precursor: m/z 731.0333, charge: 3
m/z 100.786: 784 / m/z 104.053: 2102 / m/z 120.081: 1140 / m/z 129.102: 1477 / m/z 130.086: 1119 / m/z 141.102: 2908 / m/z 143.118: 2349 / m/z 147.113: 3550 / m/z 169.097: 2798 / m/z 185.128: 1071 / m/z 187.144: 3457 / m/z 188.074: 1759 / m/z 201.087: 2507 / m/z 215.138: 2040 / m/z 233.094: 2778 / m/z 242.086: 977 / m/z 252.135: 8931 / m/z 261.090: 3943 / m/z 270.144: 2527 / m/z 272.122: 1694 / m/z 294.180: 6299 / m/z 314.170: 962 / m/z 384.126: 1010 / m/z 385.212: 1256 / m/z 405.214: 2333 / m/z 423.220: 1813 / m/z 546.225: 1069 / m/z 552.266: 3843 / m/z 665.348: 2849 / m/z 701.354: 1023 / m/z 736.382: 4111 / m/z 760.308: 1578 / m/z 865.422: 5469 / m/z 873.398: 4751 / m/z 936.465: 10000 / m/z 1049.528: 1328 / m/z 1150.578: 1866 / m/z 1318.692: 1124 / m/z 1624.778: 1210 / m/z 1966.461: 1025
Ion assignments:
ion	m/z
y_1	147.113
y_2	294.180
y_3	423.220
y_4	552.266
y_5	665.348
y_6	736.382
y_7	865.422
y_8	936.465
y_10	1150.578
y_12	1318.692
b_2	261.090
b_5	546.225
b_7	760.308
b_8	873.398
y_1-18	129.102
y_1-17	130.086
y_3-18	405.214
a_2	233.094
PA-28 internal	141.102
PA internal	169.097
LA internal	185.128
TL-28 internal	187.144
AE internal	201.087
TL internal	215.138
PAT-18 internal	252.135
PAT internal	270.144
AEA internal	272.122
LAE internal	314.170
immonium M	104.053
immonium F	120.081
Ranking:
  MEN[+0.9840]GIVDLPATLAEALEEFK (0.95)
Modified residues: deamidation on N3
Chemical formula: C97H155N21O34S
Error: +0.7 ppm
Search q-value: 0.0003
Neutral mass: 2190.078 Da
Residues the ladder does not order: M1-E2, N3-I5, V6-D7, P9-A10, T11-L12

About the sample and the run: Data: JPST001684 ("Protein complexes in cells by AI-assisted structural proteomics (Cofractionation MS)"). The analysed material came from Bacillus subtilis subsp. subtilis str. 168. Experimental condition: strain: 168. Peptides were generated by digestion with trypsin. Instrument: Q Exactive.